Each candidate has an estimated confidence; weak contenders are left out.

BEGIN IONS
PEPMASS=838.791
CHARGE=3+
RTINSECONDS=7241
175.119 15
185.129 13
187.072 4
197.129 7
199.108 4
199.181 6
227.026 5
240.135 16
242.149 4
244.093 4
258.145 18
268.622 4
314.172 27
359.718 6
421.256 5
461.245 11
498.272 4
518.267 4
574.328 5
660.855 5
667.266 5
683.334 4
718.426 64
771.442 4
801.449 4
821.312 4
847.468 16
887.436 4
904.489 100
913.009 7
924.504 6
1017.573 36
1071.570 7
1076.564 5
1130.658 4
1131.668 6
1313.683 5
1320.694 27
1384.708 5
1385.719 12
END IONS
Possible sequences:
1) IAEIFGPTIQGEGALIGEPTVFVR [0.90]
Formula: C116H184N28O34
Calculated monoisotopic mass: 2513.3530 Da
Explained intensity: 65%
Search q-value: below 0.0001
From protein: 7-carboxy-7-deazaguanine synthase (queE, A1B9Q3)
Protein's organism: Paracoccus denitrificans
Precursor neutral mass: 2513.351 Da
Stretches of unproven order: I1-A2, I4-F5, G6-G13, P19-V21, F22-V23
Annotated peaks: y1 at 175.119, y3 at 421.256, y6 at 718.426, y6++ at 359.718, y7 at 847.468, y8 at 904.489, y9 at 1017.573, y10 at 1130.658, b2 at 185.129, b3 at 314.172, b5 at 574.328, b13 at 1313.683, b14 at 1384.708, int(GE) at 187.072, int(PT) at 199.108, int(IQ) at 242.149, int(GEG) at 244.093

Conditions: Source species: Paracoccus denitrificans PD1222. The study asks how marine Proteobacteria assimilate glyoxylate derived from glycolate, and proposes the β-hydroxyaspartate cycle. The proteome of Paracoccus denitrificans grown on glycolate was compared with growth on succinate, with four replicate cultures per carbon source. Experimental condition: strain: PD1222; material: cells; time: mid-exponential phase; extract: SDS lysate, tryptic peptides (SP3). enzyme=trypsin. Measurements were performed with Q Exactive as the instrument.